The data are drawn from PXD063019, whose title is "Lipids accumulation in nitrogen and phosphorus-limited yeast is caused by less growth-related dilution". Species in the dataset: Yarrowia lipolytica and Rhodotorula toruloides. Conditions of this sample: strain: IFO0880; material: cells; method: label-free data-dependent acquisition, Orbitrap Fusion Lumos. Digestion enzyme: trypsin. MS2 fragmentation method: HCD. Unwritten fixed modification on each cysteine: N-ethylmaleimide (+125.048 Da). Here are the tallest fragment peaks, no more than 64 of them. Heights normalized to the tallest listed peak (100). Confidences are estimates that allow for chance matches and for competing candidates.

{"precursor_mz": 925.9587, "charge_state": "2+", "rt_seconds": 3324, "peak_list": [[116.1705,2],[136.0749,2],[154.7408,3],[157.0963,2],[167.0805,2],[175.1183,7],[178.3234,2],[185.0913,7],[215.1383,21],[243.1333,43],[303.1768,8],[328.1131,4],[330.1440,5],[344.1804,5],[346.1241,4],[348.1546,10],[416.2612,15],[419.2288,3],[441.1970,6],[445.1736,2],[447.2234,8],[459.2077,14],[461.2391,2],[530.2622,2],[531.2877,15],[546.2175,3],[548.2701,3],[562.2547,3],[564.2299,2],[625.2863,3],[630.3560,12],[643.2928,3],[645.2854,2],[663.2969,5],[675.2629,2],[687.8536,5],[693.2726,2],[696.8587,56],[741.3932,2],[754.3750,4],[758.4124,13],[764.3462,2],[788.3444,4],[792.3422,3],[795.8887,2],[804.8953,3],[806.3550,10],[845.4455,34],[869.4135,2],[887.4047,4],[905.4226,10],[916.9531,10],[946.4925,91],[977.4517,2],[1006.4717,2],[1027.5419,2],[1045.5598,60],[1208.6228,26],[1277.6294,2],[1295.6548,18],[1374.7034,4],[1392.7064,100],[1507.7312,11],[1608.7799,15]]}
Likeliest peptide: IETDPSYVTSQVDIQR, probability 99%
Formula: C79H127N21O30 | Calculated monoisotopic mass: 1849.9058 Da | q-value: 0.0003
Labelled peaks:
ion	m/z
Y immonium	136.0749
int. PS-CO	157.0963
int. PS-H2O	167.0805
y1+	175.1183
int. PS	185.0913
a2+	215.1383
b2+	243.1333
y2+	303.1768
int. ETD-H2O	328.1131
int. PSY-H2O	330.1440
b3+	344.1804
int. ETD	346.1241
int. PSY	348.1546
y3+	416.2612
b4-H2O+	441.1970
int. PSYV	447.2234
b4+	459.2077
y4+	531.2877
int. PSYVT	548.2701
b6-H2O+	625.2863
y5+	630.3560
b6+	643.2928
y12-H2O++	687.8536
y12++	696.8587
y6-NH3+	741.3932
y13++	754.3750
y6+	758.4124
b7-H2O+	788.3444
y14-H2O++	795.8887
y14++	804.8953
b7+	806.3550
y7+	845.4455
y15++	869.4135
b8-H2O+	887.4047
b8+	905.4226
parent-H2O++	916.9531
y8+	946.4925
b9+	1006.4717
y9-H2O+	1027.5419
y9+	1045.5598
y10+	1208.6228
y11+	1295.6548
y12-H2O+	1374.7034
y12+	1392.7064
y13+	1507.7312
y14+	1608.7799